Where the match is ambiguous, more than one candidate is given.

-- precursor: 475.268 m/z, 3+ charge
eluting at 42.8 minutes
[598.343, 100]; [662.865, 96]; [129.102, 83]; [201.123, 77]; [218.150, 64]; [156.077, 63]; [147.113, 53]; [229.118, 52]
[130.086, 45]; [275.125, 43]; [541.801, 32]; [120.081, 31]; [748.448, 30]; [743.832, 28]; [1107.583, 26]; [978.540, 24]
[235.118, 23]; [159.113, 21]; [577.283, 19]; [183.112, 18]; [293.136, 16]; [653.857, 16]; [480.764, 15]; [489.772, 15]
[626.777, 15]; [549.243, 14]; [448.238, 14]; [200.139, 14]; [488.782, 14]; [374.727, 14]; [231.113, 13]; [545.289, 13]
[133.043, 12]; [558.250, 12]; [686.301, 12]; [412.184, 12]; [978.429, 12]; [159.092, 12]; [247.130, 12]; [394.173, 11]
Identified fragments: y1+ = 147.113, y2+ = 218.150, y4+ = 448.238, y5+ = 577.283, y9++ = 541.801, y10++ = 598.343, y11++ = 662.865, b2+ = 229.118, b6+ = 748.448, b6++ = 374.727, b8++ = 488.782, y1-H2O+ = 129.102, y1-NH3+ = 130.086, y2-H2O+ = 200.139, y11-H2O++ = 653.857, a2+ = 201.123
Call: VEILRHVETEAK
ID confidence: very high, 99%
Alternative assignments: nothing close
PTMs: none
Formula: C62H106N18O20
Share of listed intensity explained: 60%
Cleavages seen: 8 of 11
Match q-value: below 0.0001
From protein: Unconventional myosin-Va isoform X1 (LOC113499869, A0A7E5W6V9)
Location: 966-977
Measured neutral mass: 1422.782 Da

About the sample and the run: Derived from Trichoplusia ni. Sample conditions: strain: High Five cells; material: purified recombinant human UBR4/KCMF1/CALM1 complex with copurified insect proteins; extract: HisTrap affinity and size-exclusion purification. Peptides were produced with trypsin as the protease. Fragmentation by HCD; spectra measured on Orbitrap Exploris 480.